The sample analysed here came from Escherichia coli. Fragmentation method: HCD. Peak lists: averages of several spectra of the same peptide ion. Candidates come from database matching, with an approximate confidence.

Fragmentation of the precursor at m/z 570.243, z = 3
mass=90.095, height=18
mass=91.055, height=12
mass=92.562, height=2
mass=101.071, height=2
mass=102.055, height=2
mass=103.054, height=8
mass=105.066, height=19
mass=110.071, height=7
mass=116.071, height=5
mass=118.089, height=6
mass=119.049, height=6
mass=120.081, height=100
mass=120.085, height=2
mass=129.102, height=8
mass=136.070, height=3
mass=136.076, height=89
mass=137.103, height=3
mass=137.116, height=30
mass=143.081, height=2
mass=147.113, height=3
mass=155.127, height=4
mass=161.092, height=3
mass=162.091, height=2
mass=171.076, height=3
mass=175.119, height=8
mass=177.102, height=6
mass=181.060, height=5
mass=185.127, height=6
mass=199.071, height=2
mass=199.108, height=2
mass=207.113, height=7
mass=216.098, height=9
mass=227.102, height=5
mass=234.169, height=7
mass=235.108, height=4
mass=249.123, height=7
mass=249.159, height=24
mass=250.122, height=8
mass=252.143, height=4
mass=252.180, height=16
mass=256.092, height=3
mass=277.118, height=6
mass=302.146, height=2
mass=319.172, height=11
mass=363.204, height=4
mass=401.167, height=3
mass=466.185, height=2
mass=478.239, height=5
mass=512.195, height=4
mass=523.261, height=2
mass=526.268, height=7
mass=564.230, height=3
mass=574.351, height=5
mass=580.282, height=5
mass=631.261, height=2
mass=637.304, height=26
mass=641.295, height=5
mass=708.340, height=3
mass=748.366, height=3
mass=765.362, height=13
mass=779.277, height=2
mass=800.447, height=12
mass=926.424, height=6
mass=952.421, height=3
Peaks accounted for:
ion	m/z
y1 +R	175.119
y3 +GS	319.172
y5 +GF	523.261
y6 +G	580.282
y7 +G	637.304
y8 +A	708.340
y9 +G	765.362
b2 +FS	235.108
y3-NH3	302.146
b10-H2O	779.277
a2	207.113
F immonium	120.081
Assignment: FSSCGGGGGSFGAGGGFGSR, probability 90%
PTMs: none
Elemental formula: C71H101N23O25S
Calculated mass: 1707.7060 Da
Matched intensity: 31%
Bond coverage: 8 of 19